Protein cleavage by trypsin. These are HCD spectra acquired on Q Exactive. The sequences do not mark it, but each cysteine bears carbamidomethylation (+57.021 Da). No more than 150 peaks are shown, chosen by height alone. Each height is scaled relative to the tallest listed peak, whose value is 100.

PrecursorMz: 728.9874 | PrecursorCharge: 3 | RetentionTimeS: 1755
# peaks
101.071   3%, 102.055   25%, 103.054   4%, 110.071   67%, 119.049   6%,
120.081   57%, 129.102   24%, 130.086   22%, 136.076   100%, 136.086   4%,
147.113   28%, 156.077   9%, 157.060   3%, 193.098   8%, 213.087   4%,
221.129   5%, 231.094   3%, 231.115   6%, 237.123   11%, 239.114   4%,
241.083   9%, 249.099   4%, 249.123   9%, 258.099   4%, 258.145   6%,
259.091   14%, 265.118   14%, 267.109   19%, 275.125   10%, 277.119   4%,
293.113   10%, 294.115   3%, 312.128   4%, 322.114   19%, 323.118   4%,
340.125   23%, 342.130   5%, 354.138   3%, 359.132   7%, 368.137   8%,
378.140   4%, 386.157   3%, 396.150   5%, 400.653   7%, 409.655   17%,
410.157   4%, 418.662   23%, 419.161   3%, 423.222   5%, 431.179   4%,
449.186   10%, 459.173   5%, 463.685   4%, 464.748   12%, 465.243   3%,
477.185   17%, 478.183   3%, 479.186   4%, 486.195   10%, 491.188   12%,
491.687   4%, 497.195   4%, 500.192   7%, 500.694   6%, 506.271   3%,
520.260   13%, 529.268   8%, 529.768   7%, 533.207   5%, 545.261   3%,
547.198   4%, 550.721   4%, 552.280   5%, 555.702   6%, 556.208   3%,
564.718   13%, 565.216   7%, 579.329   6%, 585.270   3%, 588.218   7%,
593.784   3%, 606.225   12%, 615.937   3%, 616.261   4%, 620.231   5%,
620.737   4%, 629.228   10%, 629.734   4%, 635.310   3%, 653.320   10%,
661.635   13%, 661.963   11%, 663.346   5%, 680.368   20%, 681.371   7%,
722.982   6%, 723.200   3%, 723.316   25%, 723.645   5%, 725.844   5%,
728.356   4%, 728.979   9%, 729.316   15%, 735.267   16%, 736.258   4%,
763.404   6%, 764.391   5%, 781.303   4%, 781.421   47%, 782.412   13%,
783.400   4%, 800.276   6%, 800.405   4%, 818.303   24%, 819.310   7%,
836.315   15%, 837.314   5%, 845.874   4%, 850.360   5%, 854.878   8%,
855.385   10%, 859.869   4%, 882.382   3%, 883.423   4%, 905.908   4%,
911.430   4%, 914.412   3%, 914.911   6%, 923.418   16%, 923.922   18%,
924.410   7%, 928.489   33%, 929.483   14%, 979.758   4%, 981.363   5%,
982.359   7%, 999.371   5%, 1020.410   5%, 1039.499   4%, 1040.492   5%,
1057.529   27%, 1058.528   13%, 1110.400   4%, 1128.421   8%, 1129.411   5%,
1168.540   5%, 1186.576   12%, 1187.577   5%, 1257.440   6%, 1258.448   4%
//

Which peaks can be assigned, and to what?
102.06	imm(E)
110.07	imm(H)
120.08	imm(F)
129.10	y1-18
130.09	y1-17
136.08	imm(Y)
147.11	y1
221.13	internal-FT-28
237.12	internal-TY-28
239.11	internal-HE-28
241.08	internal-EE-18
249.10	internal-HE-18
249.12	internal-FT
258.15	y2-18
259.09	internal-EE
265.12	internal-TY
267.11	internal-HE
275.13	internal-HH
277.12	internal-EF
293.11	internal-YE
294.12	internal-YE 13C
312.13	a3
322.11	b3-18
323.12	b3-18 13C
340.13	b3
359.13	b6-18^2+
368.14	b6^2+
378.14	internal-HEE-18
396.15	internal-HEE
409.66	b7-18^2+
410.16	b7-18^2+ 13C
418.66	b7^2+
419.16	b7^2+ 13C
423.22	y3
449.19	a4
459.17	b4-18
464.75	y7^2+
477.19	b4
491.19	b8-18^2+
491.69	b8-18^2+ 13C
497.20	internal-HEET
500.19	b8^2+
500.69	b8^2+ 13C
506.27	internal-FTTR
520.26	y8-18^2+
529.27	y8^2+
529.77	y8^2+ 13C
533.21	internal-HHEE
555.70	b9-18^2+
556.21	b9-18^2+ 13C
564.72	b9^2+
565.22	b9^2+ 13C
579.33	y4
585.27	y9-17^2+
588.22	b5-18
593.78	y9^2+
606.23	b5
620.23	b10-18^2+
620.74	b10-18^2+ 13C
629.23	b10^2+
629.73	b10^2+ 13C
661.64	y15^3+
663.35	y5-17
680.37	y5
681.37	y5 13C
722.98	precursor-18^3+
723.32	precursor-17^3+
723.65	precursor-17^3+ 13C
725.84	y11^2+
735.27	b6
763.40	y6-18
764.39	y6-17
781.42	y6
818.30	b7-18
819.31	b7-18 13C
836.32	b7
837.31	b7 13C
845.87	y13-18^2+
854.88	y13^2+
855.39	y13^2+ 13C
914.41	y14-18^2+
914.91	y14-17^2+
923.42	y14^2+
923.92	y14^2+ 13C
928.49	y7
981.36	b8-18
999.37	b8
1040.49	y8-17
1057.53	y8
1058.53	y8 13C
1110.40	b9-18
1128.42	b9
1186.58	y9
1187.58	y9 13C

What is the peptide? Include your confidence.
SDHHEETYEEFTTRFEK
Assignment confidence: 0.99